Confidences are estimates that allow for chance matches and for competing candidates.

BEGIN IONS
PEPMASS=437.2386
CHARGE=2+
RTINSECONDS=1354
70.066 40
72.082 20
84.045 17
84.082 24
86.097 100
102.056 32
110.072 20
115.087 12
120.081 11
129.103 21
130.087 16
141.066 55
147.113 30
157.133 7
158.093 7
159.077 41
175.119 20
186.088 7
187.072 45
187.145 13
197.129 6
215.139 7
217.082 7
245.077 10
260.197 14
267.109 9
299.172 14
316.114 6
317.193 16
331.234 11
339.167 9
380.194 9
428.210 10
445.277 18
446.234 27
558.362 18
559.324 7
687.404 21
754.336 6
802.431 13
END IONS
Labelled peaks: 147.11 -> y1; 260.20 -> y2; 331.23 -> y3; 445.28 -> y4; 558.36 -> y5; 687.40 -> y6; 802.43 -> y7; 187.07 -> b2; 316.11 -> b3; 129.10 -> y1-H2O; 130.09 -> y1-NH3; 159.08 -> a2; 158.09 -> internal NA-CO; 186.09 -> internal NA; 217.08 -> internal DE-CO; 245.08 -> internal DE; 299.17 -> internal LNA; 84.05 -> imm. E-H2O; 84.08 -> imm. K-NH3; 86.10 -> imm. L/I; 102.06 -> imm. E
Leading candidate: ADELNALK
Certainty: 99%
Elemental formula: C37H64N10O14
Monoisotopic mass: 872.4603 Da
Error: +2.6 ppm
Explained intensity: 61%

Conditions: The peptides result from digestion with trypsin. For these spectra the fragmentation method was HCD.